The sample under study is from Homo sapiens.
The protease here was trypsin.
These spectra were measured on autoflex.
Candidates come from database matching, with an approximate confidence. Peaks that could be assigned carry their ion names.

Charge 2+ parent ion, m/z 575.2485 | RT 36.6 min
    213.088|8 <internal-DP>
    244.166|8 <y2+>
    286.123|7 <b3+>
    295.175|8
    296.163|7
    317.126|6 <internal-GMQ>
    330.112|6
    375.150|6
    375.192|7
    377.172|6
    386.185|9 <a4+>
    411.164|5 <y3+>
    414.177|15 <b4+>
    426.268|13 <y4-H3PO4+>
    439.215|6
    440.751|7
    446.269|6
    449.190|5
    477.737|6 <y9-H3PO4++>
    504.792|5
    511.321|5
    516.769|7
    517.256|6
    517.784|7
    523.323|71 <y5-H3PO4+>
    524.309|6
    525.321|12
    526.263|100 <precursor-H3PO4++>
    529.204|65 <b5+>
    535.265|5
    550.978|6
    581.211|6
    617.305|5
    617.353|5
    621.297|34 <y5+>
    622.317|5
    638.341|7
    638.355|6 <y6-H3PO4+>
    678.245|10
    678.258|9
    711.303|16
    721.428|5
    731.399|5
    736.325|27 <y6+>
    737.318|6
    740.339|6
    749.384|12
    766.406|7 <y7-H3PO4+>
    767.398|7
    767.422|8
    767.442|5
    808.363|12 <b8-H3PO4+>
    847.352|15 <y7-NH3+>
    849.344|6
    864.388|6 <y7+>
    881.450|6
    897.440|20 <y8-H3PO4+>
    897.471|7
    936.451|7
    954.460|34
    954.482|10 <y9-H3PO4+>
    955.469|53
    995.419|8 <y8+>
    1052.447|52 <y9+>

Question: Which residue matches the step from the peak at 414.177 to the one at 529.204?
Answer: gap=115.027; residue=aspartate (D); residue mass=115.027

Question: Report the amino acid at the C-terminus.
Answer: That is lysine (K).

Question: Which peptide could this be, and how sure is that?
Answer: PGMQDPLS[Phospho]PK (0.99)